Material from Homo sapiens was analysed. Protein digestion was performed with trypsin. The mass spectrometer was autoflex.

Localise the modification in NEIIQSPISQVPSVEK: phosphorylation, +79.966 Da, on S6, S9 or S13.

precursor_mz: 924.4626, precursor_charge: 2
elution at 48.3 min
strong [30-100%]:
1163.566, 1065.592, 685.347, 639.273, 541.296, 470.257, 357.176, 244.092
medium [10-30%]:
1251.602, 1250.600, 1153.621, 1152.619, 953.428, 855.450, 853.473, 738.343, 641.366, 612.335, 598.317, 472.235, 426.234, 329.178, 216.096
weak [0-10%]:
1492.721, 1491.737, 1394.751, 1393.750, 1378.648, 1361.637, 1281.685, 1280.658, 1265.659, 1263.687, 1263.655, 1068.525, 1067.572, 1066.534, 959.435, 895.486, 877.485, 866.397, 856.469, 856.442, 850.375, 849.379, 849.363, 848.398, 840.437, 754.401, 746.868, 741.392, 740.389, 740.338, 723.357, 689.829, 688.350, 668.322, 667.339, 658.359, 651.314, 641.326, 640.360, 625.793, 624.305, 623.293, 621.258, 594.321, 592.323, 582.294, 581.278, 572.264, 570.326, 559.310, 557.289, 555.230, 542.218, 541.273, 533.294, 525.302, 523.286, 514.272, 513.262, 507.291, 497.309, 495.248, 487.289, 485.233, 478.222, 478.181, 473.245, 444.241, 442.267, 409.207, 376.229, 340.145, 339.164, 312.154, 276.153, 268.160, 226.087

Looking at y4 at 542.218, y5 at 639.273 and y6 at 738.343, the match is with S13, not with S9. Placement on S13 fits y5 at 639.273, b6 at 685.347 and y10 at 1163.566; placement on S6 does not. The site is S13, and the peptide is written NEIIQSPISQVPS[Phospho]VEK.

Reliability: very high
Marked peaks:
276.153 y2 +EK
542.218 y4 +S[Phospho]V
639.273 y5 +P
738.343 y6 +V
866.397 y7 +Q
953.428 y8 +S
1163.566 y10 +PI
582.294 y10++
1250.600 y11 +S
625.793 y11++
1378.648 y12 +Q
689.829 y12++
1491.737 y13 +I
244.092 b2 +NE
357.176 b3 +I
470.257 b4 +I
598.317 b5 +Q
685.347 b6 +S
895.486 b8 +PI
444.241 y4-H3PO4
541.296 y5-H3PO4
621.258 y5-H2O
640.360 y6-H3PO4
848.398 y7-H2O
849.379 y7-NH3
855.450 y8-H3PO4
1065.592 y10-H3PO4
533.294 y10-H3PO4++
1152.619 y11-H3PO4
1361.637 y12-NH3
1393.750 y13-H3PO4
339.164 b3-H2O
340.145 b3-NH3
667.339 b6-H2O
668.322 b6-NH3
877.485 b8-H2O
216.096 a2
329.178 a3
442.267 a4
426.234 int(IQSP)
525.302 int(PISQV)
1251.602 y11 isotope
1394.751 y13-H3PO4 isotope